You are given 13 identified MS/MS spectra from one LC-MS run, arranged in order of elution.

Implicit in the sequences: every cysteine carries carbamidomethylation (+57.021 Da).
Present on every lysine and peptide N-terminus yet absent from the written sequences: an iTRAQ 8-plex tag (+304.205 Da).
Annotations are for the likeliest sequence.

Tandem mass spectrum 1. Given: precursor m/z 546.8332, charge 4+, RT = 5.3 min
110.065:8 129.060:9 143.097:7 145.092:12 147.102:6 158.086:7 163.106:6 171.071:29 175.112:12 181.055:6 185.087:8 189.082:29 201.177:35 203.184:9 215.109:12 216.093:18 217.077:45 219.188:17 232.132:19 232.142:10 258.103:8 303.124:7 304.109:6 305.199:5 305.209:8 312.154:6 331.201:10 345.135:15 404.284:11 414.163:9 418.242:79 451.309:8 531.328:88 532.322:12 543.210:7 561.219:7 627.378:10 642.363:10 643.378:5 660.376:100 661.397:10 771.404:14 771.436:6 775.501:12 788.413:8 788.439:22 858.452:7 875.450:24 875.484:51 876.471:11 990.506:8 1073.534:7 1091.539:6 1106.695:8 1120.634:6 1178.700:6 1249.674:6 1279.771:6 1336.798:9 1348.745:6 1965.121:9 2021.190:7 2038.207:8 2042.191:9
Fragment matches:
  775.501 y4
  1120.634 y7 +SEE
  1249.674 y8 +E
  1348.745 y9 +V
  404.284 b1 +V
Shortlist:
- VKVESEEARPK (high)
Modifications: only the fixed ones
Share of listed intensity explained: 4%
Backbone bonds with an ion: 5 of 10
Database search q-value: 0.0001

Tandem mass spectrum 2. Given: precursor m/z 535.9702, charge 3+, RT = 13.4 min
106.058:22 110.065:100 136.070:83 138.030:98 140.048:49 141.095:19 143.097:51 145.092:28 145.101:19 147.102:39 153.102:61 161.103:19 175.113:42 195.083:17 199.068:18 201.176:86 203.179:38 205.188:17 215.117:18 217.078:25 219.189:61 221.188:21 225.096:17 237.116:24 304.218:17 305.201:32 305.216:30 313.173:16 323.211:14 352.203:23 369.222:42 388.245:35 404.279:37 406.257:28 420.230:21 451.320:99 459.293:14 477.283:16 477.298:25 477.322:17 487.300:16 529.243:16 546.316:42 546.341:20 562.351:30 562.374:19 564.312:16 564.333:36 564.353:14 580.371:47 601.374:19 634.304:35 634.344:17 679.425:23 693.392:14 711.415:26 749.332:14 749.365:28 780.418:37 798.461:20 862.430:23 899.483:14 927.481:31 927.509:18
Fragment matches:
  451.320 y1 +K
  580.371 y2 +E
  679.425 y3 +V
  406.257 b1 +T
  477.298 b2 +A
  564.333 b3 +S
  927.481 b6 +FSE
  562.351 y2-H2O
  459.293 b2-H2O
  546.316 b3-H2O
  693.392 b4-H2O
  780.418 b5-H2O
  899.483 a6
  305.216 intact tag
Shortlist:
- TASFSEVEK (very high)
Modifications: only the fixed ones
Share of listed intensity explained: 23%
Backbone bonds with an ion: 6 of 8
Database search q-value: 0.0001

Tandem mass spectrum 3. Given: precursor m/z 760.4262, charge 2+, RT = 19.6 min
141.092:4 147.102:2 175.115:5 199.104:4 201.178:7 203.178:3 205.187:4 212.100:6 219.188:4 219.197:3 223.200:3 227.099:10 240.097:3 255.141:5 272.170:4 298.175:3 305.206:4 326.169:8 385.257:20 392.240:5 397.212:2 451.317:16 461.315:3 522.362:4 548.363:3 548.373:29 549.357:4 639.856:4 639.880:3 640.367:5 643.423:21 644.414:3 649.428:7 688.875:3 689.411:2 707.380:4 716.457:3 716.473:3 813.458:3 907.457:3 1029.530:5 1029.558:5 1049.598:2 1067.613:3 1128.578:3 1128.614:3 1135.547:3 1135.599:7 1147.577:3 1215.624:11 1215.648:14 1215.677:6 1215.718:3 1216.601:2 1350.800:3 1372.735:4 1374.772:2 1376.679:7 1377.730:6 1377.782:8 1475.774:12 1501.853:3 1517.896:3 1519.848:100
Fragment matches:
  175.115 y1 +R
  272.170 y2 +P
  385.257 y3 +L
  813.458 y7
  1029.530 y9 +SE
  1128.578 y10 +V
  392.240 b1 +S
  707.380 b4 +VSE
  907.457 b6 +AE
  1135.599 b8 +LD
  255.141 y2-NH3
  298.175 y5-H2O++
Shortlist:
- SVSEAELDLPR (high)
Modifications: only the fixed ones
Share of listed intensity explained: 15%
Backbone bonds with an ion: 7 of 10
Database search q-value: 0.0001

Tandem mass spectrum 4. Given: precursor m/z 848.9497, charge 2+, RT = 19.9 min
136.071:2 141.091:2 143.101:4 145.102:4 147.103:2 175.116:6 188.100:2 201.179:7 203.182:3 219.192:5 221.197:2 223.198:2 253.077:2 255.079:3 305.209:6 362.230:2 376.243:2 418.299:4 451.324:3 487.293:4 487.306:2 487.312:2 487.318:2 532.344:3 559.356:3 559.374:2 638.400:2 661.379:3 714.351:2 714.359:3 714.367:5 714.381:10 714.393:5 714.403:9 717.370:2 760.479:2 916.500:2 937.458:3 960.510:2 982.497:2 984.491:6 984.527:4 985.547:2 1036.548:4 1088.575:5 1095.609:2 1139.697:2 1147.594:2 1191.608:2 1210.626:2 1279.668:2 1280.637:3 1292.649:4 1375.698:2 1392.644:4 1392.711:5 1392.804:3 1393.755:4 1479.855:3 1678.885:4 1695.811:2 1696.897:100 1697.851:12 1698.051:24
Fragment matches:
  175.116 y1 +R
  487.293 y5
  418.299 b1 +L
  532.344 b2 +N
  661.379 b3 +E
  1292.649 b9-NH3
  305.209 intact tag
Shortlist:
- LNEVGYDDVGGVR (high)
Modifications: only the fixed ones
Share of listed intensity explained: 9%
Backbone bonds with an ion: 5 of 12
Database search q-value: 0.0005

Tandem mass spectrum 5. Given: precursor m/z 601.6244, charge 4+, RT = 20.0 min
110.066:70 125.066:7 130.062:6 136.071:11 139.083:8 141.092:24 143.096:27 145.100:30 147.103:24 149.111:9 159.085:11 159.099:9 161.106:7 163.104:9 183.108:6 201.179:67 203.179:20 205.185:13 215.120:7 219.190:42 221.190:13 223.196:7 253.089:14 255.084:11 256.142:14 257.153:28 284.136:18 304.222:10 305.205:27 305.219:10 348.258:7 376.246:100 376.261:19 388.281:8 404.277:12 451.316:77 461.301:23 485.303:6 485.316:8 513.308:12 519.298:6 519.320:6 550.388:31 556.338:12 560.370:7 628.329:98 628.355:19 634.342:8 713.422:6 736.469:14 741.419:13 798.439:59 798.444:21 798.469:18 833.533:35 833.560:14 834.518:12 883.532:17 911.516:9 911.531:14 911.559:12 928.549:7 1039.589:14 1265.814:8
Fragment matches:
  451.316 y1 +K
  550.388 y2 +V
  736.469 y3 +W
  833.533 y4 +P
  1265.814 y5 +K
  376.246 b1 +A
  513.308 b2 +H
  257.153 b2++
  628.329 b3 +D
  741.419 b4 +L
  798.439 b5 +G
  911.531 b6 +L
  1039.589 b7 +Q
  834.518 b10++ +VKP
  348.258 a1
  485.316 a2
  713.422 a4
  883.532 a6
Shortlist:
- AHDLGLQVKPWVK (very high)
Modifications: only the fixed ones
Share of listed intensity explained: 43%
Backbone bonds with an ion: 12 of 12
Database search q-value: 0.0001

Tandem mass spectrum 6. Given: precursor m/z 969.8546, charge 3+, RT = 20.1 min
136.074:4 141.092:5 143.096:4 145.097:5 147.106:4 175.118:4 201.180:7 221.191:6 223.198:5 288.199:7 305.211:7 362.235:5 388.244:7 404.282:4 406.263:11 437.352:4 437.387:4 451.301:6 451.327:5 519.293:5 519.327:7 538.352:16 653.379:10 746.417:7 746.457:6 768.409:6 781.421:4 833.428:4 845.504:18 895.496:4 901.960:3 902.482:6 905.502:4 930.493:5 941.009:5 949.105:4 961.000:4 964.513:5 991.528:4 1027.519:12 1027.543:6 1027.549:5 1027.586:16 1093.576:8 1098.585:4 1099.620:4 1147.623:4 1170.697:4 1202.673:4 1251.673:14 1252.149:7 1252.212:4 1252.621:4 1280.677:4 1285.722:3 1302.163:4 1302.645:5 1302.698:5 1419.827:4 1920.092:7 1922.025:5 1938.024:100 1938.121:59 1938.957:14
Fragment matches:
  175.118 y1 +R
  833.428 y7
  930.493 y8 +P
  1027.543 y9 +P
  1098.585 y10 +A
  901.960 y18++
  406.263 b1 +T
  781.421 b4 +PYD
  1202.673 b8
  941.009 b16++
  136.074 immonium Y
Shortlist:
- TPYDRPAPPPPSASAAPPSANWLSR (high)
Modifications: only the fixed ones
Share of listed intensity explained: 10%
Backbone bonds with an ion: 9 of 24
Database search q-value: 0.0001
From protein: Protein KAKU4 (Ahy_B08g089639, A0A444XYE4)

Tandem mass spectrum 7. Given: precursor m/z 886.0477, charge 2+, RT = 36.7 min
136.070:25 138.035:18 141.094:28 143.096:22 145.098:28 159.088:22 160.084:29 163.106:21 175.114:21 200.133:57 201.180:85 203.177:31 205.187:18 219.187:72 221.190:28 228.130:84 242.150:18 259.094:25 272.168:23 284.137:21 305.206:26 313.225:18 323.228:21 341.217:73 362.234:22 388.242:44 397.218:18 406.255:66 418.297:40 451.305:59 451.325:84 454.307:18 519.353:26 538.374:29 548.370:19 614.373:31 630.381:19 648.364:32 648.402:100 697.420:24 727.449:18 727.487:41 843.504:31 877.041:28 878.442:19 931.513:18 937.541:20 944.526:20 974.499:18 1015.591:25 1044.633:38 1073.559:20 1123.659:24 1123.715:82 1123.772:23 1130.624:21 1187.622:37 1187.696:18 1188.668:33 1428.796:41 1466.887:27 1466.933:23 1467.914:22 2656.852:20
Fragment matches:
  451.325 y1 +K
  614.373 y2 +Y
  727.449 y3 +L
  1123.659 y6 +PWI
  406.255 b1 +T
  519.353 b2 +I
  931.513 b5 +EPW
  630.381 b3-H2O
  877.041 precursor-H2O++
  159.088 immonium W
Shortlist:
- TIEPWILYK (high)
Modifications: only the fixed ones
Share of listed intensity explained: 16%
Backbone bonds with an ion: 7 of 8
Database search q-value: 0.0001

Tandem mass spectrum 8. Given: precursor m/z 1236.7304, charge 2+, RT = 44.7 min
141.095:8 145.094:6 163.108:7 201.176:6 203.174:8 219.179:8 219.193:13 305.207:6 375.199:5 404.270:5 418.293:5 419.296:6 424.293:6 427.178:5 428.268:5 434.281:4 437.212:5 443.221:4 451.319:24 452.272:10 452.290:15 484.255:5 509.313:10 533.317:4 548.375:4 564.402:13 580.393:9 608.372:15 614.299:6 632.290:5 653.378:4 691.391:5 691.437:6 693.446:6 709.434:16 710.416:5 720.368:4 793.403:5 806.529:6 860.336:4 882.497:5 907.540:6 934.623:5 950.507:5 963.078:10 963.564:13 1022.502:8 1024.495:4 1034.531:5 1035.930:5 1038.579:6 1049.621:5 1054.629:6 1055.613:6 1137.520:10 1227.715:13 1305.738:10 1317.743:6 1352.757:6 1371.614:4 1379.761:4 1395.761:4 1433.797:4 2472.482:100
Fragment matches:
  451.319 y1 +K
  564.402 y2 +I
  693.446 y3 +E
  806.529 y4 +L
  1049.621 y6 +DQ
  1305.738 y9 +ANA
  653.378 y9++
  882.497 y13++
  452.290 b1 +F
  509.313 b2 +G
  608.372 b3 +V
  1352.757 b10
  424.293 a1
  1227.715 precursor-H2O++
Shortlist:
- FGVTPTFLANADQLEIK (very high)
Modifications: only the fixed ones
Share of listed intensity explained: 25%
Backbone bonds with an ion: 11 of 16
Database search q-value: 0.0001

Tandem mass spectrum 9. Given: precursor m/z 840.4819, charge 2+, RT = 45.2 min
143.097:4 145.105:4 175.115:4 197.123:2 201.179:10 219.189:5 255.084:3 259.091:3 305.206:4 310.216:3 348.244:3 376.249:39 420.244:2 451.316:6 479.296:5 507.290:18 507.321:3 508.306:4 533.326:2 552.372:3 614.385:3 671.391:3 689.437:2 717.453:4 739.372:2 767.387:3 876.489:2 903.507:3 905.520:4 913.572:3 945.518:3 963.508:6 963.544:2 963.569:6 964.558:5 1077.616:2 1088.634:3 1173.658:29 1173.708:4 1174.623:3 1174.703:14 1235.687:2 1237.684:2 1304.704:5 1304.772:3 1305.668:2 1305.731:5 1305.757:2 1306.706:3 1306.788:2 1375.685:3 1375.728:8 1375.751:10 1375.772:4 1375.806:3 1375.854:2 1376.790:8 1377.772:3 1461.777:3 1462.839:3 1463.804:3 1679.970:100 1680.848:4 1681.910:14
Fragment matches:
  767.387 y6
  963.508 y8 +PV
  376.249 b1 +A
  507.290 b2 +M
  479.296 a2
Shortlist:
- AMPLPVLMNSFR (high)
Modifications: only the fixed ones
Share of listed intensity explained: 16%
Backbone bonds with an ion: 4 of 11
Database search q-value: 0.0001

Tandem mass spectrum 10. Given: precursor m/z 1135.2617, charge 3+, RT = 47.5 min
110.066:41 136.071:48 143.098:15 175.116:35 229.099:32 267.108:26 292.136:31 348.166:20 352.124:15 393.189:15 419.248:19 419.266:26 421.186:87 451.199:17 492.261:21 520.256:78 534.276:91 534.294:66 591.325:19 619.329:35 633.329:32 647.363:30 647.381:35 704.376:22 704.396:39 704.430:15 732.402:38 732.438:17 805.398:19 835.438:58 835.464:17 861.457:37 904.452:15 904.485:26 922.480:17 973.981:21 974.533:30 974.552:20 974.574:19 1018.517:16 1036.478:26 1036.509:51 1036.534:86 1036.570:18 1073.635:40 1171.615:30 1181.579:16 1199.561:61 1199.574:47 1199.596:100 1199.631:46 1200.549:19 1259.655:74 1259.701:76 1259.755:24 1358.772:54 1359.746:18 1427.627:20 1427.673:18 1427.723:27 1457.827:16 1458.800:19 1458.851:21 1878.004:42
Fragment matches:
  175.116 y1 +R
  633.329 y6
  732.402 y7 +V
  861.457 y8 +E
  974.533 y9 +L
  1259.655 y12 +GEV
  1878.004 y18
  419.248 b1 +N
  534.276 b2 +D
  647.363 b3 +L
  704.396 b4 +G
  835.438 b5 +M
  1036.509 b7 +SN
  1199.561 b8 +Y
  1427.673 b10 +PM
  904.452 b6-H2O
  1181.579 b8-H2O
  421.186 int. PGHE
  520.256 int. PGHEV
Shortlist:
- NDLGMSNYPMVPGHEVVGEVLEVGSNVTR (very high)
Modifications: only the fixed ones
Share of listed intensity explained: 38%
Backbone bonds with an ion: 15 of 28
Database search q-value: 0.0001

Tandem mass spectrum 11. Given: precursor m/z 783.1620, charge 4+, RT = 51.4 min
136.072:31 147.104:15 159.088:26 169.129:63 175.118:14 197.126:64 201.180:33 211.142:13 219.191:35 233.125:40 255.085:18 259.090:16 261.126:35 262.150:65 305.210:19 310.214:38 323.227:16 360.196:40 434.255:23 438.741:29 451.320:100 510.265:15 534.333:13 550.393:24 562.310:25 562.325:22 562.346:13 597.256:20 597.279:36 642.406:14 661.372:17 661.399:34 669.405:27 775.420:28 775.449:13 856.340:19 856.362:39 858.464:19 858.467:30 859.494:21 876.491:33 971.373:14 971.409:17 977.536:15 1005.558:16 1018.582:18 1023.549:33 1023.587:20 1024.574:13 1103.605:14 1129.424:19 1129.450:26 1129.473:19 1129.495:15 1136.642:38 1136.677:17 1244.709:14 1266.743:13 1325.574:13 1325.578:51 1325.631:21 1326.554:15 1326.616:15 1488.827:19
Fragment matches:
  175.118 y1 +R
  262.150 y2 +S
  597.256 y5 +GYD
  856.340 y8 +GSD
  971.373 y9 +D
  1129.450 y11 +SA
  1325.574 y13 +PV
  434.255 b1 +E
  562.310 b3 +GA
  661.372 b4 +V
  775.420 b5 +N
  1023.549 b7 +TF
  1136.642 b8 +L
  858.464 b6-H2O
  310.214 int. LPV
  305.210 intact tag
Shortlist:
- EGAVNTFLPVLPYVPVSADGSDGYDSR (very high)
Modifications: only the fixed ones
Share of listed intensity explained: 25%
Backbone bonds with an ion: 13 of 26
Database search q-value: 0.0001

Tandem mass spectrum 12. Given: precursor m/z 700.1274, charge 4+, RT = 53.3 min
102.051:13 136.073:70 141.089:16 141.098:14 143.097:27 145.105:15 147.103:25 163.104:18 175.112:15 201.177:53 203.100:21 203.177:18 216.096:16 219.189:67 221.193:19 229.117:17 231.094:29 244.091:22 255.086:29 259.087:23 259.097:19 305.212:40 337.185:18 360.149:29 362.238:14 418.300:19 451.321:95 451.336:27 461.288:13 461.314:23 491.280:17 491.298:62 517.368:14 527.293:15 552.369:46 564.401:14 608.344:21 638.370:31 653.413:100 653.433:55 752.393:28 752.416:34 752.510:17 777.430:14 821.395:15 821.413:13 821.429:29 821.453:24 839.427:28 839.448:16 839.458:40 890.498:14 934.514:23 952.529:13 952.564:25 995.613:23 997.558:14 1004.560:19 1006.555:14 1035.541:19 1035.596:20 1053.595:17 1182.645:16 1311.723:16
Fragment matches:
  451.321 y1 +K
  552.369 y2 +T
  653.413 y3 +T
  491.298 b1 +W
  638.370 b2 +F
  752.393 b3 +N
  839.427 b4 +S
  952.529 b5 +I
  821.429 b4-H2O
  934.514 b5-H2O
  1035.541 b6-H2O
  136.073 immonium Y
  305.212 intact tag
Shortlist:
- WFNSITEEYGSAINEVTTK (high)
Modifications: only the fixed ones
Share of listed intensity explained: 35%
Backbone bonds with an ion: 8 of 18
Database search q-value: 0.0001

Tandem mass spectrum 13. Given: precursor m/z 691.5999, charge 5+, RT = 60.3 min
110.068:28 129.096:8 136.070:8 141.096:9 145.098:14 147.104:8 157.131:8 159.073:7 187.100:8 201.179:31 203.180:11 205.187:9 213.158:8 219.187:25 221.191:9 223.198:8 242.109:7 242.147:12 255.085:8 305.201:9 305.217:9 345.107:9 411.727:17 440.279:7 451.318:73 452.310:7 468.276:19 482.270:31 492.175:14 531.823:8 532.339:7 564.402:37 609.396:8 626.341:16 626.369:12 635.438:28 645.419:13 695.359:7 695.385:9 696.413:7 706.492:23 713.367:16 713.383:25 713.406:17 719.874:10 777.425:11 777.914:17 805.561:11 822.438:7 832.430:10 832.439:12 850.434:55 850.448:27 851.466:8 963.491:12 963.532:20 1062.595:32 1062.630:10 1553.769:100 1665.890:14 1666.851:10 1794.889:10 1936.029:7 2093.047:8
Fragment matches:
  451.318 y1 +K
  564.402 y2 +L
  635.438 y3 +A
  468.276 b1 +Y
  626.341 b3 +GT
  713.383 b4 +S
  850.434 b5 +H
  963.532 b6 +L
  482.270 b6++
  1062.595 b7 +V
  719.874 b10++ +FND
  1553.769 b11 +D
  1666.851 b12 +I
  1794.889 b13 +Q
  695.359 b4-H2O
  832.430 b5-H2O
  2093.047 b17-H2O
  440.279 a1
  822.438 a5
  345.107 int. NDD
  492.175 int. FNDD
Shortlist:
- YGTSHLVFNDDIQGTASVVLAGVVAALK (high)
Modifications: only the fixed ones
Share of listed intensity explained: 51%
Backbone bonds with an ion: 13 of 27
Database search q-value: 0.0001

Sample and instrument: The sample is from Arachis hypogaea. The sample: run type: fraction series; material: shell; extract: high-pH reversed-phase peptide fraction; itraq channels: mixed treatment conditions. The proteins had been digested by trypsin. MS used: TripleTOF 5600.